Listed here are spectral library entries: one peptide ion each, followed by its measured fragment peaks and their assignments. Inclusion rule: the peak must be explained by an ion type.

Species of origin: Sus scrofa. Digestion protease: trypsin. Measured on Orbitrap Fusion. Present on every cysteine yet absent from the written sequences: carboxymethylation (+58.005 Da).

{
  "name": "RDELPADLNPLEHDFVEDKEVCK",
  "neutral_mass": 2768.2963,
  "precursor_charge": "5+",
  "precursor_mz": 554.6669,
  "peak_list": [[169.097, 294, "PA internal"], [201.124, 1167, "DL-CO internal"], [228.134, 410, "LN internal"], [229.118, 361, "DL internal"], [272.136, 503, "b_2+"], [284.125, 1238, "PAD internal"], [306.161, 314, "b_5++"], [308.128, 684, "y_2+"], [373.183, 713, "a_3+"], [390.184, 570, "y_6++"], [397.210, 261, "LPAD internal"], [401.179, 6445, "b_3+"], [407.197, 417, "y_3+"], [486.268, 1328, "a_4+"], [511.253, 958, "PADLN internal"], [514.263, 10000, "b_4+"], [536.241, 422, "y_4+"], [577.777, 284, "y_9++"], [582.608, 2098, "y_14+++"], [592.274, 360, "PLEHD internal"], [620.622, 738, "y_15+++"], [635.288, 336, "y_10++"], [664.335, 510, "y_5+"], [682.352, 612, "b_6+"], [696.659, 354, "y_17+++"], [703.818, 1094, "y_11++"], [739.343, 316, "PLEHDF internal"], [752.690, 1222, "y_19+++"], [768.339, 1119, "y_12++"], [779.363, 532, "y_6+"], [797.380, 2466, "b_7+"], [824.882, 637, "y_13++"], [864.401, 317, "y_14-H2O++"], [864.903, 376, "y_14-NH3++"], [873.407, 4397, "y_14++"], [908.404, 914, "y_7+"], [930.429, 1181, "y_15++"], [986.969, 253, "y_16++"], [987.471, 369, "b_17-NH3++"], [1007.469, 458, "y_8+"], [1044.484, 539, "y_17++"], [1080.001, 357, "y_18++"], [1154.537, 424, "y_9+"], [1269.567, 497, "y_10+"], [1406.625, 327, "y_11+"]]
}
Posterior probability: 0.99